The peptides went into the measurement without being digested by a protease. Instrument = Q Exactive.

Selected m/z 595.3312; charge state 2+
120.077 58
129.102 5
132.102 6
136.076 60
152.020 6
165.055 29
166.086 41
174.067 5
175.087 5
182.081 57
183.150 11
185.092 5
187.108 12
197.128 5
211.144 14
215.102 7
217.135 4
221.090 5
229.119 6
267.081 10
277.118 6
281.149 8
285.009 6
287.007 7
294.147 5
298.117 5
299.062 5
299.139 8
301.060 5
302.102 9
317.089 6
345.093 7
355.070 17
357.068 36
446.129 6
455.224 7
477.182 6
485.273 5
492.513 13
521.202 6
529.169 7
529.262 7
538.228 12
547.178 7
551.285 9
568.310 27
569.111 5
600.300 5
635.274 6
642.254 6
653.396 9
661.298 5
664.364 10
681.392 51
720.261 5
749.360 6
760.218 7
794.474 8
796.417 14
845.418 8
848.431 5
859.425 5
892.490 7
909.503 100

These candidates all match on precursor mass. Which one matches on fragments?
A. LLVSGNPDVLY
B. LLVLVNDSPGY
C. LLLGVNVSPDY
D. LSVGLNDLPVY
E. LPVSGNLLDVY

Candidate E. In terms of matched b and y ions, the counts are 3 for A, 1 for B, 1 for C, 3 for D and 7 for E.

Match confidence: 0.99
Peak assignments: y1 at 182.081; y2 at 281.149; b2 at 211.144; b6 at 568.310; b7 at 681.392; b8 at 794.474; b9 at 909.503; b6-17 at 551.285; b7-17 at 664.364; a2 at 183.150; a7 at 653.396; internal-VS at 187.108; internal-PV at 197.128; internal-DV at 215.102; internal-LD at 229.119; internal-PVSGN at 455.224; immonium Y at 136.076